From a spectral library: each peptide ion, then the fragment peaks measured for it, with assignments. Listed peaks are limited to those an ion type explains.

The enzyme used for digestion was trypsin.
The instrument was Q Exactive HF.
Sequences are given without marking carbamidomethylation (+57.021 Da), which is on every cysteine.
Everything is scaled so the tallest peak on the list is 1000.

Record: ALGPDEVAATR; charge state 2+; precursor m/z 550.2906
155.08 : 89 = internal GP
157.13 : 568 = a2
158.09 : 30 = y1-NH3
173.09 : 38 = internal AT
175.12 : 204 = y1
185.09 : 52 = internal PD-CO
185.13 : 252 = b2
213.09 : 205 = internal PD
242.15 : 44 = b3
259.14 : 41 = y2-NH3
270.11 : 339 = internal GPD
276.17 : 49 = y2
347.20 : 161 = y3
399.15 : 153 = internal GPDE
418.24 : 910 = y4
429.72 : 287 = y8++
458.23 : 166 = y9++
517.31 : 618 = y5
646.35 : 534 = y6
761.38 : 625 = y7
858.43 : 389 = y8
915.45 : 1000 = y9
Estimated confidence: 99%

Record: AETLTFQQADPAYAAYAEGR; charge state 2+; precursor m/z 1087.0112
173.09 : 23 = a2
175.12 : 38 = y1
187.14 : 38 = internal TL-CO
201.09 : 92 = b2
215.14 : 47 = internal TL
232.14 : 145 = y2
257.12 : 24 = internal QQ
276.13 : 63 = internal FQ
284.12 : 138 = b3-H2O
298.17 : 87 = internal TLT-H2O
302.13 : 184 = b3
316.18 : 54 = internal TLT
361.18 : 43 = y3
377.18 : 40 = internal TFQ
397.21 : 50 = b4-H2O
403.19 : 20 = internal PAYA
404.19 : 45 = internal FQQ
415.22 : 18 = b4
432.22 : 139 = y4
443.19 : 18 = internal QQAD
498.25 : 82 = b5-H2O
516.27 : 61 = b5
595.28 : 109 = y5
645.32 : 60 = b6-H2O
663.33 : 18 = b6
666.32 : 114 = y6
737.35 : 160 = y7
773.38 : 36 = b7-H2O
900.41 : 92 = y8
901.43 : 52 = b8-H2O
972.46 : 18 = b9-H2O
1051.48 : 17 = y19++
1068.51 : 1000 = y10
1183.53 : 166 = y11
1254.57 : 178 = y12
1255.57 : 188 = y12 iso1
1364.62 : 18 = y13-H2O
1365.60 : 54 = y13-NH3
1382.62 : 192 = y13
1493.66 : 105 = y14-NH3
1510.69 : 141 = y14
1657.77 : 99 = y15
1758.80 : 51 = y16
1759.80 : 82 = y16 iso1
Estimated confidence: 99%

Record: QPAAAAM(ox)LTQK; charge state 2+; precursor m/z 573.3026
208.11 : 881 = b2-H2O
209.09 : 524 = b2-NH3
214.12 : 85 = internal AAA
219.08 : 84 = internal AM(ox)
230.11 : 115 = internal TQ
240.13 : 98 = internal PAA
257.16 : 350 = y2-H2O
258.14 : 473 = y2-NH3
275.17 : 310 = y2
280.13 : 322 = b3-NH3
290.12 : 60 = internal AAM(ox)
297.15 : 77 = b3
350.18 : 71 = b4-H2O
351.17 : 901 = b4-NH3
358.21 : 70 = y3-H2O
376.22 : 535 = y3
422.20 : 411 = b5-NH3
471.30 : 66 = y4-H2O
489.30 : 307 = y4
492.26 : 216 = b6-H2O
493.25 : 287 = b6-NH3
564.30 : 810 = p-H2O++
636.34 : 313 = y5
639.29 : 297 = b7-H2O
643.38 : 592 = y6-CH4SO
707.37 : 1000 = y6
714.41 : 689 = y7-CH4SO
752.37 : 230 = b8-H2O
778.41 : 866 = y7
785.45 : 222 = y8-CH4SO
849.45 : 282 = y8
853.42 : 127 = b9-H2O
920.48 : 561 = y9
Estimated confidence: 99%

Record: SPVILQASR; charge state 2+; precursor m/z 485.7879
157.10 : 411 = a2
158.09 : 20 = y1-NH3
169.13 : 223 = internal PV-CO
175.12 : 131 = y1
185.09 : 387 = b2
185.16 : 98 = internal VI-CO
197.13 : 237 = internal PV
199.18 : 76 = internal IL-CO
213.16 : 27 = internal VI
214.15 : 26 = internal LQ-CO
227.17 : 109 = internal IL
242.15 : 69 = internal LQ
245.12 : 24 = y2-NH3
256.17 : 18 = a3
262.15 : 29 = y2
266.15 : 86 = b3-H2O
284.16 : 430 = b3
310.21 : 66 = internal PVI
313.19 : 27 = internal LQA
316.16 : 33 = y3-NH3
333.19 : 119 = y3
355.23 : 21 = internal ILQ
369.25 : 40 = a4
397.24 : 43 = b4
442.27 : 23 = y8++
444.22 : 75 = y4-NH3
461.25 : 337 = y4
557.30 : 41 = y5-NH3
574.33 : 785 = y5
687.41 : 1000 = y6
786.48 : 418 = y7
Estimated confidence: 99%